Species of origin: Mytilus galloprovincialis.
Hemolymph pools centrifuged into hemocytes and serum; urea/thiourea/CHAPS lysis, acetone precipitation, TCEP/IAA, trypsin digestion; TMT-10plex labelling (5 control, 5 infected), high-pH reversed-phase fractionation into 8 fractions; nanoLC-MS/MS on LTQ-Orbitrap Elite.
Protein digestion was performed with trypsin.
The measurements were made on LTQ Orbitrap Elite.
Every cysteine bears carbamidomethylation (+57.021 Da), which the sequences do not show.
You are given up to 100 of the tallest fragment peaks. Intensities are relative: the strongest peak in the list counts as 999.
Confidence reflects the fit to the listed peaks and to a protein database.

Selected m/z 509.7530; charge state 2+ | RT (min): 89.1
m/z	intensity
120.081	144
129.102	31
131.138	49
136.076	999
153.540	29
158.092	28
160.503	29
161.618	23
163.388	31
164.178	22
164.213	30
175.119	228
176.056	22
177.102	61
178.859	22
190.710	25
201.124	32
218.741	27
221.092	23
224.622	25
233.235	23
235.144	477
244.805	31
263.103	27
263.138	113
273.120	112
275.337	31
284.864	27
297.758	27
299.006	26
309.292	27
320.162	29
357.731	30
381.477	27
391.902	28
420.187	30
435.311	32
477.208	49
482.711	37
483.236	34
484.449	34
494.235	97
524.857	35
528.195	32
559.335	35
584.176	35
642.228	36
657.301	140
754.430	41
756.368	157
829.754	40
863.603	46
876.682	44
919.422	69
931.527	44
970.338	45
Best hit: VYVYGFDR, 0.99
Formula: C49H67N11O13; Intensity explained: 68%; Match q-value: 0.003
What each peak is: 120.08 imm(F), 136.08 imm(Y), 158.09 y1-NH3, 175.12 y1, 221.09 int. YG, 235.14 a2, 263.10 int. FD, 263.14 b2, 273.12 y2-NH3, 320.16 int. VYG, 420.19 y3-NH3, 477.21 y4-NH3, 494.24 y4, 657.30 y5, 756.37 y6, 919.42 y7